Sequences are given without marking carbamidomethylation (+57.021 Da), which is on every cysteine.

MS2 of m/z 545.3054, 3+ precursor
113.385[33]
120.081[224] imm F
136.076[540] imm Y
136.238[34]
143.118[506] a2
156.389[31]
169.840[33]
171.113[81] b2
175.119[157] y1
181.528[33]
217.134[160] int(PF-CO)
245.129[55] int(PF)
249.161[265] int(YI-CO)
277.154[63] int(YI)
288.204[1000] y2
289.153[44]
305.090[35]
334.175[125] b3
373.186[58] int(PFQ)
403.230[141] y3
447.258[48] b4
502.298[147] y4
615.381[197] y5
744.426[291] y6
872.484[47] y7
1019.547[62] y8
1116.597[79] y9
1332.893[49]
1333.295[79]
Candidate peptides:
#1 AVYIAPFQELVDLR (prob. 99%)
Mods: none
Theoretical neutral mass: 1632.8875 Da
Precursor error: +4.2 ppm
Cleavages seen: 12 of 13
Taxon: Sordaria macrospora
Precursor neutral mass: 1632.894 Da
Stretches of unproven order: A1-V2

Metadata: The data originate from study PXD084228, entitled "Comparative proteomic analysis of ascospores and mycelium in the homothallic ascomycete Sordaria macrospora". The sample material stems from Sordaria macrospora. Conditions of this sample: genotype: wild type; medium: SWG medium. Proteins were cut into peptides with trypsin. The spectra come from Q Exactive HF, and fragmentation was by HCD.